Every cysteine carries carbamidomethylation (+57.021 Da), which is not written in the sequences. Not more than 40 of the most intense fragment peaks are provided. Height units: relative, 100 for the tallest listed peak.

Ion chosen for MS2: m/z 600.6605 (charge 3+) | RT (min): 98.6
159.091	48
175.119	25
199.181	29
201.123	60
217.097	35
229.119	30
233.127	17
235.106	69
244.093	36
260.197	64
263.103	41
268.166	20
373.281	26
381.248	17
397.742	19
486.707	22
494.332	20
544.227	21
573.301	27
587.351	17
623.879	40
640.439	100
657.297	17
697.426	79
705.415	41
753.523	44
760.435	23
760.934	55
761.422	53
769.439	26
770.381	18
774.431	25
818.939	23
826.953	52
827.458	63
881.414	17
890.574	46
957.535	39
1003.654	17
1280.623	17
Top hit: FDQYNELHLPAVILK (0.99)
Modified residues: none; Precursor error: -1.2 ppm; Explained intensity: 54%; Bond coverage: 9 of 14; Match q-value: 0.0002; From protein: Rho GTPase-activating protein 1 (Arhgap1, G3GYJ1); Position in protein: 305-319; Organism: Cricetulus griseus; Specificity: one end was not made by the enzyme; Order not fixed by the main ion series: N5-L7, P10-V12, L14-K15
Peak assignments: 235.106 a2+, 244.093 internal-DQ, 260.197 y2+, 263.103 b2+, 268.166 internal-PAV, 373.281 y3+, 381.248 internal-LPAV, 494.332 internal-PAVIL, 623.879 y11++, 640.439 y6+, 705.415 y12++, 753.523 y7+, 760.435 y13-H2O++, 760.934 y13-NH3++, 769.439 y13++, 826.953 y14++, 827.458 y14++ 13C, 890.574 y8+

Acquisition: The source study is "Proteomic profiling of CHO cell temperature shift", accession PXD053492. organism=Cricetulus griseus. Proteins were subjected to digestion with trypsin. Fragmentation was carried out by HCD, with Orbitrap Eclipse as the instrument.